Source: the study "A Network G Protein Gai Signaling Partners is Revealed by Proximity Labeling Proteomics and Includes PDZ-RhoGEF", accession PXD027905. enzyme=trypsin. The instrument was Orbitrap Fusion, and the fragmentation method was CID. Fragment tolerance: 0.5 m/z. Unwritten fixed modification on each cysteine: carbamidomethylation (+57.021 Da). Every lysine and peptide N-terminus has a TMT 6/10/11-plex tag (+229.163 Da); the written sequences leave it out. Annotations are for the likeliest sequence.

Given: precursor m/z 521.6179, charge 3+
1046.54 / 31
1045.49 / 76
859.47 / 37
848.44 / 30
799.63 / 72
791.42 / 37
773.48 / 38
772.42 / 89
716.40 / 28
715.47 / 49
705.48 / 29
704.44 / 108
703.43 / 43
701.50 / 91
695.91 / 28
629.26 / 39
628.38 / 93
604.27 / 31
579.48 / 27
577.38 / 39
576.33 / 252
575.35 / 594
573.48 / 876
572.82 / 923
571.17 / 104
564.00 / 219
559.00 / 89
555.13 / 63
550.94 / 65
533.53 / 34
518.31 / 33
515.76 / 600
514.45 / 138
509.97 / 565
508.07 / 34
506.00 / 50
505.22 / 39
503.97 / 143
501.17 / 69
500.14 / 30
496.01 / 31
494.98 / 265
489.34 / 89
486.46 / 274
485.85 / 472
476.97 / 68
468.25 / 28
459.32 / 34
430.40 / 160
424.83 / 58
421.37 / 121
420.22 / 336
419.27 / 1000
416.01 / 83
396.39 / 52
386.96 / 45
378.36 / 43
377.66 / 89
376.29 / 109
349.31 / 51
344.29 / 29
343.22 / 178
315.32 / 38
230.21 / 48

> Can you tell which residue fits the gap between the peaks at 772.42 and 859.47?
Here the gap is 87.05, a match for serine (S) with its residue mass of 87.03.

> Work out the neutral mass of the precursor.
1561.832 Da. Working: subtract the proton mass 1.00728 from the m/z, then multiply by 3.

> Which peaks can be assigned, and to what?
419.27 [y3]; 518.31 [y4]; 575.35 [y5]; 704.44 [y6]; 791.42 [y7]; 396.39 [y7^2]; 848.44 [y8]; 424.83 [y8^2]; 468.25 [y9^2]; 343.22 [b1]; 628.38 [b4]; 715.47 [b5]; 772.42 [b6]; 859.47 [b7]; 430.40 [b7^2]; 494.98 [b8^2]; 1045.49 [b9]; 572.82 [b10^2]; 509.97 [y10-H2O^2]; 377.66 [b6-H2O^2]; 485.85 [b8-H2O^2]; 514.45 [b9-H2O^2]; 564.00 [b10-H2O^2]; 315.32 [a1]; 515.76 [prec-H2O^3]; 420.22 [y3 13C]; 576.33 [y5 13C]; 629.26 [b4 13C]; 705.48 [y6 13C]; 716.40 [b5 13C]; 773.48 [b6 13C]; 1046.54 [b9 13C]

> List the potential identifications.
LPSTSGSEGVPFR
P(correct): 99%
Also possible: n/a

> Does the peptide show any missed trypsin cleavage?
No missed sites.

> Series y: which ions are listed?
y3, y4, y5, y6, y7, y8 and y9.